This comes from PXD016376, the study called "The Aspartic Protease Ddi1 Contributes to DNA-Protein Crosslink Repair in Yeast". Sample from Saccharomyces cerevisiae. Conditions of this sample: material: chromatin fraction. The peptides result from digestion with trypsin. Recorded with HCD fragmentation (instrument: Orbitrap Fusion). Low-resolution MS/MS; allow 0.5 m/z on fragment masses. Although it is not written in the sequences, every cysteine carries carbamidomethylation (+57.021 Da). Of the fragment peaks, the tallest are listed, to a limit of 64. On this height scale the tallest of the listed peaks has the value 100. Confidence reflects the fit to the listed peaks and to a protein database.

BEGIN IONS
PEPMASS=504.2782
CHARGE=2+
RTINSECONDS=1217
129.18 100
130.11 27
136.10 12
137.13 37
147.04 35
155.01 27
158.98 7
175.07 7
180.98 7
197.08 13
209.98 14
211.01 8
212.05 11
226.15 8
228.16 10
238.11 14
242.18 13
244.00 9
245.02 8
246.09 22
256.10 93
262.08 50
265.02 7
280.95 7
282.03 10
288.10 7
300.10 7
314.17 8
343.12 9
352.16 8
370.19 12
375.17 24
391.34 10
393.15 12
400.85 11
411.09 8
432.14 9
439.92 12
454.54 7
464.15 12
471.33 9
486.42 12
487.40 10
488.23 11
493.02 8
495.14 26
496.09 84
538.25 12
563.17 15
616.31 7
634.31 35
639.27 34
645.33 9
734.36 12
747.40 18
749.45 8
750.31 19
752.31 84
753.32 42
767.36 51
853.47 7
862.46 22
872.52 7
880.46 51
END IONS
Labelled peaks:
* 137.13 = y1-H2O
* 155.01 = y1
* 238.11 = y2-H2O
* 256.10 = y2
* 393.15 = b3-H2O
* 411.09 = b3
* 439.92 = y7 2+
* 495.14 = precursor-H2O 2+
* 496.09 = precursor-NH3 2+
* 734.36 = b6-H2O
* 752.31 = b6
* 753.32 = b6 isotope
* 853.47 = b7
First choice: ER[+10.0083]DILDTK[+8.0142]
Assignment confidence: fairly high, 95%
PTMs: a heavy SILAC label on R2 and a heavy SILAC label on K8; Calculated monoisotopic mass: 1006.5414 Da; Mass error: +0.5 ppm; Share of listed intensity explained: 35%; Protein: Protein MLP1 (MLP1, Q02455); Residues: 1153-1160; Taxon: Saccharomyces cerevisiae; Neutral mass: 1006.542 Da